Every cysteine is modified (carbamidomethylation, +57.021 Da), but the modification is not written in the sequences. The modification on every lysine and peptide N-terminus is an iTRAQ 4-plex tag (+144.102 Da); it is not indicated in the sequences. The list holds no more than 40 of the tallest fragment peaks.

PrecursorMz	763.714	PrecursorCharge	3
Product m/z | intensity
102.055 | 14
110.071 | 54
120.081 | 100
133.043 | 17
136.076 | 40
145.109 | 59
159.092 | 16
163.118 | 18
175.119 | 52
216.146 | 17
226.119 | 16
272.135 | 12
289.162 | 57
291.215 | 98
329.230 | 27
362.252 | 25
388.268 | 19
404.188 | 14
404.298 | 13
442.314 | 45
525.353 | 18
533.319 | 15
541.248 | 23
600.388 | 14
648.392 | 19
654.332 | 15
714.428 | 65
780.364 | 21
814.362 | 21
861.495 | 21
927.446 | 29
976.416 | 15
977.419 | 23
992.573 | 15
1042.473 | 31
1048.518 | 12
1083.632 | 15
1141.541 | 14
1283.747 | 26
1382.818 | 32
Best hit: ALLTGNFESAVDLCLHDNR (strong, 90%)
Modified residues: only the fixed ones; Matched intensity: 62%; Protein: Protein transport protein Sec31A (Sec31a, Q3UPL0); Organism: Mus musculus
What each peak is: 102.06: Imm-E; 110.07: Imm-H; 120.08: Imm-F; 133.04: Imm-C(cam); 145.11: intact tag; 175.12: y1; 216.15: b1; 272.14: y2-NH3; 289.16: y2; 329.23: b2; 404.19: y3; 442.31: b3; 525.35: b4-H2O; 541.25: y4; 600.39: b5; 654.33: y5; 714.43: b6; 814.36: y6; 861.50: b7; 927.45: y7; 1042.47: y8; 1141.54: y9

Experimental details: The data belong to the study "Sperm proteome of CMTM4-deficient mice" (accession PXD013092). The sample originates from Mus musculus. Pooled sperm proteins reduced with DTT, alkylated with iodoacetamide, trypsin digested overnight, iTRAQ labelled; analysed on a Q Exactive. The sample: material: sperm; itraq mix: Cmtm4 knockout and wild type. Peptides were produced with trypsin as the protease. The instrument was Q Exactive.